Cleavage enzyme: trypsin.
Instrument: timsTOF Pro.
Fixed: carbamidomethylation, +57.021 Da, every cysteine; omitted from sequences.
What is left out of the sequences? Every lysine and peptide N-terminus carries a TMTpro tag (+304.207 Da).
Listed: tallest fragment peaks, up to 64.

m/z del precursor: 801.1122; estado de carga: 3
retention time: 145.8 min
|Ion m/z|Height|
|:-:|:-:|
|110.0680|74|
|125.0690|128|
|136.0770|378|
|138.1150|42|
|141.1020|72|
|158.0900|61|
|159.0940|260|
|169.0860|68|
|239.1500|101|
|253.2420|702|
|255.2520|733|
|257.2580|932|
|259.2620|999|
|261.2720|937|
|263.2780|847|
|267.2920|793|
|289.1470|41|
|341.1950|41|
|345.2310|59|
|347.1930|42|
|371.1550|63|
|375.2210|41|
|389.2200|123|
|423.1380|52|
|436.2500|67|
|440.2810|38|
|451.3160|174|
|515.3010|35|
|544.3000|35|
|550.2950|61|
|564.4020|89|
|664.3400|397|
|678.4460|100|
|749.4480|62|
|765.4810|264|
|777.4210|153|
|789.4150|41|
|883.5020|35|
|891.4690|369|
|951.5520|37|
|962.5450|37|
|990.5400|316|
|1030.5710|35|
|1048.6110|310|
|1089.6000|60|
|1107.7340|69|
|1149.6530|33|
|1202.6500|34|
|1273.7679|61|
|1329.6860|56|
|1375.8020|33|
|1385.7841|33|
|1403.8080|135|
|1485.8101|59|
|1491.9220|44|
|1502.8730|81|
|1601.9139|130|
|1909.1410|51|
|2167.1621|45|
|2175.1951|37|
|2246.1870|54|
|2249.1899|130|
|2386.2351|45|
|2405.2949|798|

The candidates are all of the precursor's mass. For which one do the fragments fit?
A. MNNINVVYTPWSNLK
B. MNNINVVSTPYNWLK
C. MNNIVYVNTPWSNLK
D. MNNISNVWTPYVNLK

A (MNNINVVYTPWSNLK). Count of matched b and y ions: 14 for A, 9 for B, 11 for C and 7 for D.

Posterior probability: 0.99
Marked peaks: 451.3160 is y1 +K | 564.4020 is y2 +L | 678.4460 is y3 +N | 765.4810 is y4 +S | 951.5520 is y5 +W | 1048.6110 is y6 +P | 1149.6530 is y7 +T | 436.2500 is b1 +M | 550.2950 is b2 +N | 664.3400 is b3 +N | 777.4210 is b4 +I | 891.4690 is b5 +N | 990.5400 is b6 +V | 1089.6000 is b7 +V | 136.0770 is imm Y | 159.0940 is imm W